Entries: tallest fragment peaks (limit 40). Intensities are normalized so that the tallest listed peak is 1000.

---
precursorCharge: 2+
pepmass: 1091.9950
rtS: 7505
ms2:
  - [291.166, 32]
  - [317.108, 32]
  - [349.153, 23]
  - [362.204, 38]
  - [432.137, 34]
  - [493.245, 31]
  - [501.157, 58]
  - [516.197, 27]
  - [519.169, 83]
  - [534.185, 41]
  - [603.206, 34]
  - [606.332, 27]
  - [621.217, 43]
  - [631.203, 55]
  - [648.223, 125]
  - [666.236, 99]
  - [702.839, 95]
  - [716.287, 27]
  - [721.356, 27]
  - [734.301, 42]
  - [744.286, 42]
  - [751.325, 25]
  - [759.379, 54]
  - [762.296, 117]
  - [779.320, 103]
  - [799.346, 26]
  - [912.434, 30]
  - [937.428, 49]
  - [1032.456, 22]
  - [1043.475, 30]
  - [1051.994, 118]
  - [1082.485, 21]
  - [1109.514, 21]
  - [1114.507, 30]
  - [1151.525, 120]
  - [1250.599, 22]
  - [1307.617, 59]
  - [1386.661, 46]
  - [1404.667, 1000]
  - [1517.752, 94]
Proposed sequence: DSDNSFLPGVVDTDDLMASGK
Posterior probability: 0.99
Other candidates: none close
Mods: none | Formula: C91H143N23O37S | Calculated monoisotopic mass: 2181.9736 Da | Error: +0.8 ppm | Cleavages seen: 13 of 20 | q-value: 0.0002 | From protein: Transthyretin-like family protein (HPBE_LOCUS10974, A0A183FSN3) | Position in protein: 47-67 | Species: Heligmosomoides polygyrus | Order taken from the database: D1-N4, V11-D12, T13-D14, S19-K21
Fragment assignments:
1404.667 → y14
648.223 → b6-H2O
1151.525 → y11
762.296 → b7-NH3
779.320 → b7
666.236 → b6
702.839 → y14^2+
1517.752 → y15
519.169 → b5
1307.617 → y13
501.157 → b5-H2O
759.379 → y15^2+
937.428 → y9
1386.661 → y14-H2O
362.204 → y4
432.137 → b4
291.166 → y3
317.108 → internal SDN
493.245 → y5
1114.507 → b11-NH3
606.332 → y6
721.356 → y7
751.325 → a7
349.153 → internal NSF
1032.456 → b10
1250.599 → y12

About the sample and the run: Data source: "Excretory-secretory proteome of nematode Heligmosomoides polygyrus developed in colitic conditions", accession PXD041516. Species: Heligmosomoides polygyrus bakeri. Sample details: material: excretory-secretory products; time: L4 stage (6 days post infection). Proteins were digested with trypsin. The instrument in this experiment was LTQ Orbitrap Elite.